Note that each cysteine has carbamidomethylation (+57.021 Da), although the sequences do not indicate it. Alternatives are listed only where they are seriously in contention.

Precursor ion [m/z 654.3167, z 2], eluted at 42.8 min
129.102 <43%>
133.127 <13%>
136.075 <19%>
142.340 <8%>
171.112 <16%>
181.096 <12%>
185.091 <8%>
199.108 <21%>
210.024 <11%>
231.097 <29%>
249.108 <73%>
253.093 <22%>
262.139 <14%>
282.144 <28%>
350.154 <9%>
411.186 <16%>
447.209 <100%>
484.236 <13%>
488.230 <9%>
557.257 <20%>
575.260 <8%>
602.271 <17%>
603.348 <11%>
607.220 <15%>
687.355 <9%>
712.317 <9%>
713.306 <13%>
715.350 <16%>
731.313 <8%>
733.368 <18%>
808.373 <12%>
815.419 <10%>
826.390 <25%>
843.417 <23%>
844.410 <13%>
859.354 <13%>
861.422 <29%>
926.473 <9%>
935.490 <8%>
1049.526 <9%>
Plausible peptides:
1. EEK(+4)DNIQPTTE - 99%
Elemental formula: C53H82[2H]4N14O24 | Calculated monoisotopic mass: 1306.6190 Da | Share of listed intensity explained: 55% | Backbone bonds with an ion: 5 of 10 | Protein match: Thyroid hormone receptor-associated protein 3 (THRAP3, Q9Y2W1) | Taxon: Homo sapiens | Measured neutral mass: 1306.619 Da | Order taken from the database: K3-I6, T10-E11
Ion assignments:
447.209: y4
249.108: y2
861.422: b7
231.097: a2
843.417: b7-H2O
199.108: internal PT
557.257: y5-H2O
733.368: b6
602.271: b5-H2O
715.350: b6-H2O
171.112: internal PT-CO
844.410: b7-NH3
181.096: internal PT-H2O
350.154: y3
488.230: b4-H2O
1049.526: y9
575.260: y5

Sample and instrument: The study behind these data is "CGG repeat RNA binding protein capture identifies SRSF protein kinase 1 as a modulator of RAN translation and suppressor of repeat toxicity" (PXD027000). The specimen is from Homo sapiens. Conditions of this sample: strain: HEK293T; material: cells; extract: FLAG pull-down of PP7-tagged RNA. The protease here was trypsin. Fragmentation was carried out by HCD, with Orbitrap Fusion as the instrument.